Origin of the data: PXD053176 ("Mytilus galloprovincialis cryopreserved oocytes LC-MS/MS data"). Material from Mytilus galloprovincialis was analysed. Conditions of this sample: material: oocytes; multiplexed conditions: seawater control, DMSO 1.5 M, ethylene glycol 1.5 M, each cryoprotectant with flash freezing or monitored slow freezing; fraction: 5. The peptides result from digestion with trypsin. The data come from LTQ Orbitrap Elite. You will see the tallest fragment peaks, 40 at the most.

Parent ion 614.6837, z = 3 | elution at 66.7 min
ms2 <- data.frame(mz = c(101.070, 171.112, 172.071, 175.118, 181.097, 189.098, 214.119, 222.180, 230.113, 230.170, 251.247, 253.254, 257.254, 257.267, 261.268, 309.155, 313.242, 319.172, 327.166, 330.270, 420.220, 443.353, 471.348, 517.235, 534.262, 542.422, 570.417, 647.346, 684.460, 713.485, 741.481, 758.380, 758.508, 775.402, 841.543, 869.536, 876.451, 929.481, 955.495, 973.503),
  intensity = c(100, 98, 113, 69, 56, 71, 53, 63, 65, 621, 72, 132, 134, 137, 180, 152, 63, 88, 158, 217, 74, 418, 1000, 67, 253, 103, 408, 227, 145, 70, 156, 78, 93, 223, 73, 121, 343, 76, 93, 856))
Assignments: y1 +R (175.118), y3 +SG (319.172), y4 +T (420.220), y5 +N (534.262), y6 +I (647.346), y7 +Q (775.402), y8 +T (876.451), y9 +P (973.503), b2 +K(tmt)I (471.348), b3 +V (570.417), b4 +N (684.460), b5 +G (741.481), b6 +Q (869.536), y5-NH3 (517.235), y7-NH3 (758.380), y9-H2O (955.495), a1 (330.270), a2 (443.353), a3 (542.422), a5 (713.485), a6 (841.543), NG internal (172.071), VN internal (214.119), TQ internal (230.113), QPT-H2O internal (309.155), QPT internal (327.166), imm Q (101.070), whole tag (230.170)
Putative peptide: K(tmt)IVNGQPTQINTSGR (prob. 0.99)
Theoretical neutral mass: 1841.0322 Da; Precursor mass error: -1.6 ppm; Bonds covered: 12 of 14; Protein: Hemicentin (MGAL_10B047027, A0A8B6FU41); Location: 1582-1596; Residues the ladder does not order: K1-I2, S13-G14